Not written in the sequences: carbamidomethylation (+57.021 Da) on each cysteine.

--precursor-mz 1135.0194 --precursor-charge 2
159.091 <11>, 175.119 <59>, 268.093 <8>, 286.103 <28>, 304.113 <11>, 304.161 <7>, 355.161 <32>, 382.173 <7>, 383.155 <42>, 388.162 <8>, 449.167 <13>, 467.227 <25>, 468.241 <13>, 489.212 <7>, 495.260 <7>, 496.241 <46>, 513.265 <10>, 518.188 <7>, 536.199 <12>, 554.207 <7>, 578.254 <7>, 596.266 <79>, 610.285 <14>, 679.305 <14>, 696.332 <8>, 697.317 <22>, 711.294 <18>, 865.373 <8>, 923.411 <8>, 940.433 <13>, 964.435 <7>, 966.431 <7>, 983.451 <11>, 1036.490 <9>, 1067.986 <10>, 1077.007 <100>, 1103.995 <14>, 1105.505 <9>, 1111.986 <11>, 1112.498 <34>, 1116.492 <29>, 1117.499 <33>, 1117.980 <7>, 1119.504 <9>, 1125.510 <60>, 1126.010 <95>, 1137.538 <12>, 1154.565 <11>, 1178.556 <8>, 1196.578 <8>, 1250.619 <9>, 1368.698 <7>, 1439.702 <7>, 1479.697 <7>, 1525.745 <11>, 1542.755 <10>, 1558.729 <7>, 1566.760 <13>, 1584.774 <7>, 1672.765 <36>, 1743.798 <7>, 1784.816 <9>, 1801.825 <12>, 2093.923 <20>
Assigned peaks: no ion series assigned
Interpretation: unidentified
Precursor neutral mass: 2268.024 Da

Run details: Taxon: Homo sapiens. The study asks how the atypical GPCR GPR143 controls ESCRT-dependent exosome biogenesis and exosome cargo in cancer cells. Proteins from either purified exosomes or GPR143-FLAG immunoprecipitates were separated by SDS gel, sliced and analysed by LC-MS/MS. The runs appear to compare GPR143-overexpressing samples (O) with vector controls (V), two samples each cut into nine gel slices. Acquisition was done on Q Exactive.